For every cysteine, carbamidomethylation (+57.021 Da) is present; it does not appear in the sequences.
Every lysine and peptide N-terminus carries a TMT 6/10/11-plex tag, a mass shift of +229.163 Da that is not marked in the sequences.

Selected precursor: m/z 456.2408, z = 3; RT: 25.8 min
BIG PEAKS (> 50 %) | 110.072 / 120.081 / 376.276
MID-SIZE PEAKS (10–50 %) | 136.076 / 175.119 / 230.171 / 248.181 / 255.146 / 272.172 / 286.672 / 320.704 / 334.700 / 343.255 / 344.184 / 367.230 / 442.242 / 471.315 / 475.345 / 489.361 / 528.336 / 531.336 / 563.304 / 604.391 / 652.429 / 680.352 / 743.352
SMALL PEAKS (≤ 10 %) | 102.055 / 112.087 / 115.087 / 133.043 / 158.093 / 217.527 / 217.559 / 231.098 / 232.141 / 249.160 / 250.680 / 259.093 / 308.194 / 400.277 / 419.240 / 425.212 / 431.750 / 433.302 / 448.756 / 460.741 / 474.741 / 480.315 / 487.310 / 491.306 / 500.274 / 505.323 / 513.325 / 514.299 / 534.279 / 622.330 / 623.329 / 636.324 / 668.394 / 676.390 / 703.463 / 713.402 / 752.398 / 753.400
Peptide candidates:
1. RADDGGFFPR (prob. 0.99)
Formula: C58[13C]4H92N17[15N]O17
Theoretical neutral mass: 1365.6992 Da
Error: +1.0 ppm
Explained intensity: 25%
Cleavages seen: 6 of 9
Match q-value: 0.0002
From protein: Transmembrane 9 superfamily member 1 (Tm9sf1, Q66HF2)
Position in protein: 221-230
Species: Rattus norvegicus
Precursor neutral mass: 1365.701 Da
Stretches of unproven order: R1-D3, G6-F7
Labelled peaks: 112.09 R-NH3 immonium, 120.08 F immonium, 158.09 y1-NH3, 175.12 y1, 230.17 intact tag, 255.15 y2-NH3, 272.17 y2, 286.67 b3++, 344.18 b4++, 419.24 y3, 474.74 b7++, 623.33 y5, 680.35 y6

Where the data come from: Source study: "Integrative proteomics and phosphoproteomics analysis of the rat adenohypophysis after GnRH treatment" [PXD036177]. The specimen is from Rattus norvegicus. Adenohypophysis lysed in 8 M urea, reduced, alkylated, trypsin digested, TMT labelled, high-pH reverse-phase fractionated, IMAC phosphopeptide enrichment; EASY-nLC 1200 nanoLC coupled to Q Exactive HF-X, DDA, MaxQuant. Sample conditions: material: adenohypophysis; multiplexed conditions: negative control and GnRH (gonadorelin) treated. The digestion used trypsin. Note that fragmentation was by HCD.